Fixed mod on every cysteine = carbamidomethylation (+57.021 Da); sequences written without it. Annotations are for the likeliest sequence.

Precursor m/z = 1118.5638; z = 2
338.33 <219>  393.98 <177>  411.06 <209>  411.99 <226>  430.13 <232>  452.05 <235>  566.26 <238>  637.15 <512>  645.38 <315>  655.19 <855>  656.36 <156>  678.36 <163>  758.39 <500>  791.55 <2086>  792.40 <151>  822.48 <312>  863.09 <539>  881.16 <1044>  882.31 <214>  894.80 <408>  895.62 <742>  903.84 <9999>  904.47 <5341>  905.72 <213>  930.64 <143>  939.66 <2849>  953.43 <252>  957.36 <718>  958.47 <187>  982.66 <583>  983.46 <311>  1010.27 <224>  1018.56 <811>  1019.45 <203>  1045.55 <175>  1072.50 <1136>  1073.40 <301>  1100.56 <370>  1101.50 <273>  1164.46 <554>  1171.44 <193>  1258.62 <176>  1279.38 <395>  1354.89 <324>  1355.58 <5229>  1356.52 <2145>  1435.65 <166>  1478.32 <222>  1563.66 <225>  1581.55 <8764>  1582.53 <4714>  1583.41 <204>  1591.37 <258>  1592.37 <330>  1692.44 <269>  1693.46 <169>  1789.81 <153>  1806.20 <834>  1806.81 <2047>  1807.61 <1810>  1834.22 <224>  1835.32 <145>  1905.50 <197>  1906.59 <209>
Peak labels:
y(6) 645.38
y(7) +I 758.39
y(9) +AQ 957.36
y(10) +D 1072.50
y(13) +PSV 1355.58
y(15) +PE 1581.55
y(15)++ 791.55
y(17) +PQ 1806.81
y(17)++ 903.84
y(18)++ +A 939.66
y(20)++ +AS 1018.56
b(5) 430.13
b(7) +PQ 655.19
b(9) +PE 881.16
b(12) +PSV 1164.46
b(13) +D 1279.38
b(5)-H2O 411.99
b(7)-H2O 637.15
b(9)-H2O 863.09
b(7) isotope 656.36
b(9) isotope 882.31
y(9) isotope 958.47
y(10) isotope 1073.40
y(13) isotope 1356.52
y(15) isotope 1582.53
y(17) isotope 1807.61
Possible peptides:
1. EAASAPQPEPSVDAQIQDALAK | 99%
Calculated monoisotopic mass: 2235.1019 Da; Precursor mass error: +5.0 ppm; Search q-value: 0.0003; Protein match: Uncharacterized protein (Amuc_0126, B2ULS6); Position in protein: 147-168

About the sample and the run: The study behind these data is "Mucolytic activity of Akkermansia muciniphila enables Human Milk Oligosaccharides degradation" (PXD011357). Species sampled: Akkermansia muciniphila ATCC BAA-835. The digesting enzyme was trypsin. Instrument: LTQ Orbitrap, CID. Fragment masses are of low resolution, good to about 0.5 m/z.